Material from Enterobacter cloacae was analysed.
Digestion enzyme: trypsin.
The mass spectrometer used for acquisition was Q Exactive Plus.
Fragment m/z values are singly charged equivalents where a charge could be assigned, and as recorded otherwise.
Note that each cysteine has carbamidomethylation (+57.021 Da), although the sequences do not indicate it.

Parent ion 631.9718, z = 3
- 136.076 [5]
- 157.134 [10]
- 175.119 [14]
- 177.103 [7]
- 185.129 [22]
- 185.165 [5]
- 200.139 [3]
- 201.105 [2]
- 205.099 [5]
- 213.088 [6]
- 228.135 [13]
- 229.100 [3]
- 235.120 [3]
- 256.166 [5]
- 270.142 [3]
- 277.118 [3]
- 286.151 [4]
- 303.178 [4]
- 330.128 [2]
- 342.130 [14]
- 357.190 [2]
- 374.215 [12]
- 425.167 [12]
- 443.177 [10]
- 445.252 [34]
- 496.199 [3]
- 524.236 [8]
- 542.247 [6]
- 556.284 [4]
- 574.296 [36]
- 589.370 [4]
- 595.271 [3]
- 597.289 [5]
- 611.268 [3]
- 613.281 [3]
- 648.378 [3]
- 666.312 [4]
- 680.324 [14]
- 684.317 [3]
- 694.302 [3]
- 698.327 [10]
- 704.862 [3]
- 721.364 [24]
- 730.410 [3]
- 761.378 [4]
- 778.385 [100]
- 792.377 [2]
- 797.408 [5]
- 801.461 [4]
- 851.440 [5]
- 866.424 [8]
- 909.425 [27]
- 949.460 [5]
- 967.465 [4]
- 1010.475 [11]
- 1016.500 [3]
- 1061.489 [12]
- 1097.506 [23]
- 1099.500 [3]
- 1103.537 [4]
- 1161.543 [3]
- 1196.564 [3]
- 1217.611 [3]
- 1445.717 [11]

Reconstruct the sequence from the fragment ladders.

In neutral form, the 3+ precursor at m/z 631.9718 has a mass of 1892.894 Da.

Take water plus a proton (19.018) as the start and read the y series from the C-terminus:
y1 175.119: +156.101 = R
y2 303.178: +128.059 = Q
y3 374.215: +71.037 = A
y4 445.252: +71.037 = A
y5 574.296: +129.044 = E
y6 721.364: +147.068 = F
y7 778.385: +57.021 = G
y8 909.425: +131.040 = M
y9 1010.475: +101.050 = T
y10 1097.506: +87.031 = S
y11 1196.564: +99.058 = V
From: last y ion; to: whole peptide (MH+); difference: 697.34 = an open gap

b ions: N-terminus first, starting mass one proton (1.007):
b2 185.129: +184.122 = a gap consistent with A + L/I
b3 256.166: +71.037 = A
b(n) 597.289: +341.123 = an open gap
b(n) 797.408: +200.119 = a gap consistent with L/I + S, or T + V

Across the two ladders, b 597.289 to the complement of y 1196.564: 101.06 = T

Result: [184.122 Da]A[341.123 Da]TVSTMGFEAAQR, incomplete where a mass is shown.

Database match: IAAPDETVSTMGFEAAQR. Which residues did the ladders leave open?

184.122 Da is IA, whose residues add up to 184.121.
341.123 Da is PDE, whose residues add up to 341.122.
The peptide's calculated mass is 1892.894 Da.

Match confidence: secure
Peak labels: a2 (157.134); y1 (175.119); int(GF-CO) (177.103); b2 (185.129); int(GF) (205.099); int(PD) (213.088); b3 (256.166); int(FE) (277.118); y2-NH3 (286.151); y2 (303.178); int(PDE) (342.130); y3-NH3 (357.190); y3 (374.215); int(PDET) (443.177); y4 (445.252); int(PDETV) (542.247); y5-H2O (556.284); y5 (574.296); b6 (597.289); b7-H2O (680.324); y6 (721.364); y7 (778.385); b8 (797.408); b9-H2O (866.424); y8 (909.425); y9 (1010.475); y10 (1097.506); y11 (1196.564)